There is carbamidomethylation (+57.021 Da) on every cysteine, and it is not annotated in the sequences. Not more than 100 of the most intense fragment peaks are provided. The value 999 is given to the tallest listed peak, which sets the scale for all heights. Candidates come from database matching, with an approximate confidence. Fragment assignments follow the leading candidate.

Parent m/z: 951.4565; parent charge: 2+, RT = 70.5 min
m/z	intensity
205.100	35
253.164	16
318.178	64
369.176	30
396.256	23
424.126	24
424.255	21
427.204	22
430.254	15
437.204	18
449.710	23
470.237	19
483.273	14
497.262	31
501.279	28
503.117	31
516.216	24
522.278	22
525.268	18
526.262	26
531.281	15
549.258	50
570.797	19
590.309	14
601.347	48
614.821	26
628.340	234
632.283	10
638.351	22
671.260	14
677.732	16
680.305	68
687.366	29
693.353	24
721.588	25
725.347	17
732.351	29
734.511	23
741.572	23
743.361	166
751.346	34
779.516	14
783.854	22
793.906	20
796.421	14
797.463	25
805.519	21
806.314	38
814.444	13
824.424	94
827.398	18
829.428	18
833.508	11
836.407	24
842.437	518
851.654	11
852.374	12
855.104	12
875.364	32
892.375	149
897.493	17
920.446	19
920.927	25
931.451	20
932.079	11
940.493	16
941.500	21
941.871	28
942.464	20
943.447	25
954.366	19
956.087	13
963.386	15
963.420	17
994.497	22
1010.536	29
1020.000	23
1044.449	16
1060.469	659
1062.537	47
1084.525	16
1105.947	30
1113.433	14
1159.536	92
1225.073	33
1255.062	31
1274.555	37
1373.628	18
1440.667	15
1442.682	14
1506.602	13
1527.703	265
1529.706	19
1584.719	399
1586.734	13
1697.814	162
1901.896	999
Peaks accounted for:
- 205.100: b2
- 318.178: b3
- 369.176: int PGVD
- 549.258: y5
- 628.340: b7
- 680.305: y6
- 725.347: b8-H2O
- 743.361: b8
- 783.854: y16-H2O++
- 814.444: a9
- 824.424: b9-H2O
- 842.437: b9
- 875.364: y8-NH3
- 892.375: y8
- 942.464: parent-H2O++
- 963.420: y9
- 1010.536: b11
- 1060.469: y10
- 1159.536: y11
- 1274.555: y12
- 1373.628: y13
- 1440.667: b15
- 1527.703: y15
- 1584.719: y16
- 1697.814: y17
- 1901.896: parent
Interpretation: GFIGPGVDVPAPDMSTGER
Conf.: confident
Mods: none
Elemental formula: C82H128N22O28S
Explained intensity: 74%
Bond coverage: 12 of 18
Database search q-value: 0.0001
Precursor neutral mass: 1900.898 Da
Order not fixed by the main ion series: G1-F2, P5-G6, P12-D13, T16-R19

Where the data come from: Sample origin: Bos taurus. Sample details: strain: Holstein (donor dams); material: pooled embryos; setting: developed in vivo; time: blastocyst. Digest: trypsin. MS used: timsTOF Pro.